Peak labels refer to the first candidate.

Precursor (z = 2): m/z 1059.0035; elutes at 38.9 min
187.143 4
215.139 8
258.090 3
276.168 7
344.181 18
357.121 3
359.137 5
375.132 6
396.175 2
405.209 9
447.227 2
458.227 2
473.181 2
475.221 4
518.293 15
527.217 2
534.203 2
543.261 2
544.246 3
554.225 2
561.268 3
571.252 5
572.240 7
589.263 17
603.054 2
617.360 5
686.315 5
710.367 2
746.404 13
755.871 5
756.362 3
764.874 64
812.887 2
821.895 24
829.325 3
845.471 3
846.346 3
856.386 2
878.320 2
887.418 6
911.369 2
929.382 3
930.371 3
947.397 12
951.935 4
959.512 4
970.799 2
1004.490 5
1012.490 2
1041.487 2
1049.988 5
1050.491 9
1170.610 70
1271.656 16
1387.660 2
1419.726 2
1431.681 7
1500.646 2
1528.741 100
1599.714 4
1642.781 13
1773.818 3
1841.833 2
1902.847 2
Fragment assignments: y2 +TR = 276.17, y3 +E = 405.21, y4 +L = 518.29, y5 +V = 617.36, y6 +E = 746.40, y7 +V = 845.47, y8 +N = 959.51, y10 +PN = 1170.61, y11 +T = 1271.66, y12 +C[+57.0215] = 1431.68, y13 +P = 1528.74, y13(2+) = 764.87, y14 +N = 1642.78, y14(2+) = 821.90, y15 +M = 1773.82, y15(2+) = 887.42, y16(2+) +E = 951.94, b2 +TL = 215.14, b3 +E = 344.18, b4 +M = 475.22, b5 +N = 589.26, b6 +P = 686.32, b7 +C[+57.0215] = 846.35, b8 +T = 947.40, b13 = 1500.65, b14 +V = 1599.71, b16 +LE = 1841.83, y13-18(2+) = 755.87, y13-17(2+) = 756.36, y14-18(2+) = 812.89, b5-18 = 571.25, b5-17 = 572.24, b7-17 = 829.33, b8-18 = 929.38, b8-17 = 930.37, a2 = 187.14, a4 = 447.23, a5 = 561.27, precursor-18(2+) = 1049.99, precursor-17(2+) = 1050.49, int. PC[+57.0215] = 258.09, int. EMN-18 = 357.12, int. PC[+57.0215]T = 359.14, int. EMN = 375.13, int. NPC[+57.0215]T = 473.18
Top hit: TLEMNPC[+57.0215]TPNNVEVLETR (secure)
Elemental formula: C87H145N25O32S2
Theoretical neutral mass: 2115.9929 Da
Precursor error: -0.2 ppm
Neutral mass: 2115.992 Da

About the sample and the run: The sample: run type: standard. The peptide ions were fragmented by HCD. The sample consists of synthetic peptides.